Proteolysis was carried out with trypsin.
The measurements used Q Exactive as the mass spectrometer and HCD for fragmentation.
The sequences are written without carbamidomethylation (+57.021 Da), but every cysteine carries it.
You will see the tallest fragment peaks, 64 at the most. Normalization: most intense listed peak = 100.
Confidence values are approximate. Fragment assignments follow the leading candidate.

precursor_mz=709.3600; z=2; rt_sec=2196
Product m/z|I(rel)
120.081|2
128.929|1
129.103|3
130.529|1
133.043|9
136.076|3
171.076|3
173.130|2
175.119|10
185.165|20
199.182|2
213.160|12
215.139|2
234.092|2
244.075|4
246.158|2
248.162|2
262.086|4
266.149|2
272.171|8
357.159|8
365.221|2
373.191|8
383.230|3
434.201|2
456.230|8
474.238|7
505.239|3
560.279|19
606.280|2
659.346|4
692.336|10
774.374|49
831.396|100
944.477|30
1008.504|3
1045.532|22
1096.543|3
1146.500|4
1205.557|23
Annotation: y1+ at 175.119; y4+ at 434.201; y5+ at 505.239; y6+ at 606.280; y8+ at 774.374; y9+ at 831.396; y10+ at 944.477; y11+ at 1045.532; y12+ at 1205.557; b2+ at 213.160; b3+ at 373.191; b4+ at 474.238; b4-H2O+ at 456.230; a2+ at 185.165; int(TL) at 215.139; int(CT-CO) at 234.092; int(CT-H2O) at 244.075; int(CT) at 262.086; imm(C(cam)) at 133.043
Peptide candidates:
1. IVCTLGPATASGDR (near certain, 99%)
Modifications: only the fixed ones; Explained intensity: 79%; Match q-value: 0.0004; Order not shown by the fragments: I1-V2, P7-A8, S11-D13